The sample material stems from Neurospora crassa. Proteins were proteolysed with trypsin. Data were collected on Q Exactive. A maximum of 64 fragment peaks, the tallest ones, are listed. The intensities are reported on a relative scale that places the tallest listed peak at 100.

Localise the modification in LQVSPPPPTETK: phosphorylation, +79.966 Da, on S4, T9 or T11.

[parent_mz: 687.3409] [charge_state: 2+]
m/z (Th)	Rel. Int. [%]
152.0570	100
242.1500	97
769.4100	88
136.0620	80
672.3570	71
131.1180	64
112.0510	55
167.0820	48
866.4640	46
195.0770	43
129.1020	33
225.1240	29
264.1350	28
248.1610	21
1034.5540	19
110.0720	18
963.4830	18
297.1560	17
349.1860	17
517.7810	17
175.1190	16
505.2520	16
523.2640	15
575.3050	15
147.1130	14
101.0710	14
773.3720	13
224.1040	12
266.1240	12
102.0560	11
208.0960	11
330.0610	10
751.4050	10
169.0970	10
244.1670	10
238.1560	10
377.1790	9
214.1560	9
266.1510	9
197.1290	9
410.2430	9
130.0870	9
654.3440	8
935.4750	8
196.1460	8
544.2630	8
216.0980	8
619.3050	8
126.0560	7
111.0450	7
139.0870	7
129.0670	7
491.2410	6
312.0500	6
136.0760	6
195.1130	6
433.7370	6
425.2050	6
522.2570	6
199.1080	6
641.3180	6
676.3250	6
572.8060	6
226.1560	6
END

Compatible with y(6) at 672.3570, y(7) at 769.4100 and y(8) at 866.4640: S4. Not compatible: T9. Agreement with y(6) at 672.3570, y(7) at 769.4100 and y(8) at 866.4640 is found for S4 but not for T11. So it is S4: LQVS[+79.9663]PPPPTETK.

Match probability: 99%
Explained peaks:
* 101.0710 = Imm-Q
* 102.0560 = Imm-E
* 129.1020 = y(1)-H2O
* 130.0870 = y(1)-NH3
* 147.1130 = y(1)
* 214.1560 = a(2)
* 225.1240 = b(2)-NH3
* 242.1500 = b(2)
* 248.1610 = y(2)
* 410.2430 = b(4)-H3PO4
* 425.2050 = int(PPTE)
* 433.7370 = y(8)++
* 517.7810 = y(10)-H3PO4++
* 522.2570 = int(PPPTE)
* 575.3050 = y(5)
* 619.3050 = int(PPPPTE)
* 654.3440 = y(6)-H2O
* 672.3570 = y(6)
* 751.4050 = y(7)-H2O
* 769.4100 = y(7)
* 866.4640 = y(8)
* 1034.5540 = y(10)-H3PO4